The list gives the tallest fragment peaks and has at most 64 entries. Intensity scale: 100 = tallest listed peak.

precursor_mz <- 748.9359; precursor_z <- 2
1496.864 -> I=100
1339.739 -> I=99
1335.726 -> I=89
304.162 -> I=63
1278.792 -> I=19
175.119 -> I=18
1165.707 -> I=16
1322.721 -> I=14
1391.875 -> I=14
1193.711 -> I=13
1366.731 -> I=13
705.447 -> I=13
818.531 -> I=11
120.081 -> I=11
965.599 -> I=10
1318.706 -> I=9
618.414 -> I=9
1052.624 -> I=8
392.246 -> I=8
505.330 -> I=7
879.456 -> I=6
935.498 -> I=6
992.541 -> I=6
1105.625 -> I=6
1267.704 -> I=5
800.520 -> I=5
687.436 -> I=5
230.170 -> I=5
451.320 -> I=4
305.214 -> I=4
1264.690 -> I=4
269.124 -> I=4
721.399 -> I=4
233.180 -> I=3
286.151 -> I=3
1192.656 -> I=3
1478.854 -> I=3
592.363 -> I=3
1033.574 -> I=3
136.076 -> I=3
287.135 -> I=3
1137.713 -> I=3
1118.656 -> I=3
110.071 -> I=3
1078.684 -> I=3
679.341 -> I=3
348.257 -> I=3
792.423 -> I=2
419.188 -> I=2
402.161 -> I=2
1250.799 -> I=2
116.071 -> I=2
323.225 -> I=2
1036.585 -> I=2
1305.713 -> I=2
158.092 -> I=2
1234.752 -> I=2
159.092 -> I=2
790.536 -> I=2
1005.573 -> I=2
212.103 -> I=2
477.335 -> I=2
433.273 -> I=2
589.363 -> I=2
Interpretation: (+304.21)-SLLSLFLDER (firm, 99%)
Modifications: a TMTpro tag on the N-terminus; Molecular formula: C62[13C]7H114N14[15N]2O20; Calculated monoisotopic mass: 1495.8571 Da; Mass error: +0.1 ppm; Explained intensity: 49%; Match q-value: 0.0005; Protein: dolichol kinase (Dolk, D3ZLM6); Location: 388-397; Taxon: Rattus norvegicus; Residues whose order the peaks leave open: none
Fragment matches: {"1496.864": "p", "304.162": "y2", "175.119": "y1", "1165.707": "a8", "1193.711": "b8", "705.447": "b4", "818.531": "b5", "120.081": "immonium F", "965.599": "b6", "618.414": "b3", "392.246": "b1", "505.330": "b2", "879.456": "y7", "992.541": "y8", "1105.625": "y9", "800.520": "b5-H2O", "687.436": "b4-H2O", "305.214": "whole tag", "286.151": "y2-H2O", "287.135": "y2-NH3", "1078.684": "b7", "679.341": "y5", "792.423": "y6", "419.188": "y3", "402.161": "y3-NH3", "158.092": "y1-NH3", "790.536": "a5", "477.335": "a2"}

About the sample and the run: Sample from Rattus norvegicus. Conditions of this sample: material: hippocampus; time: aged (70 weeks old at start); tmt mix: ethanol gavage and water gavage rats; fraction: 19. The sample was digested using trypsin. MS instrument: Q Exactive HF.